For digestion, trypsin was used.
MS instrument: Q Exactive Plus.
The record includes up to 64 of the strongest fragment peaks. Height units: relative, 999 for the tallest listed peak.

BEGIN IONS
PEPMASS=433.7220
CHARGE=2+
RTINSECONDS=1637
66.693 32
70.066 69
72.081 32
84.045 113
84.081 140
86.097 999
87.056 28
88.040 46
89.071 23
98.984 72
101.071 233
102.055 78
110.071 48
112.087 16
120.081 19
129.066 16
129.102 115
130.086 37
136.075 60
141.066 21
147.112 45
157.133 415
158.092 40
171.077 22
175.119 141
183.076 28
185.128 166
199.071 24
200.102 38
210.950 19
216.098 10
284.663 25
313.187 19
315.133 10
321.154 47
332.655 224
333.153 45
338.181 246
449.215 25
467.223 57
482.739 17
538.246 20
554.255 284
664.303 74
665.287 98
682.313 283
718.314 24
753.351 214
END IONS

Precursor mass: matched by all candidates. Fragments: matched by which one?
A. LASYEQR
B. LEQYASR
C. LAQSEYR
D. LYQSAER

C, sequence LAQSEYR. Matched b and y ion counts: 4 for A, 2 for B, 8 for C and 2 for D.

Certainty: 99%
Labelled peaks: {"175.119": "y1", "338.181": "y2", "467.223": "y3", "554.255": "y4", "682.313": "y5", "753.351": "y6", "185.128": "b2", "313.187": "b3", "158.092": "y1-17", "321.154": "y2-17", "449.215": "y3-18", "664.303": "y5-18", "665.287": "y5-17", "332.655": "y5-18(2+)", "157.133": "a2", "200.102": "internal AQ", "216.098": "internal QS", "84.045": "imm(E-18)", "86.097": "imm(L/I)", "101.071": "imm(Q)", "102.055": "imm(E)", "112.087": "imm(R-17)", "136.075": "imm(Y)"}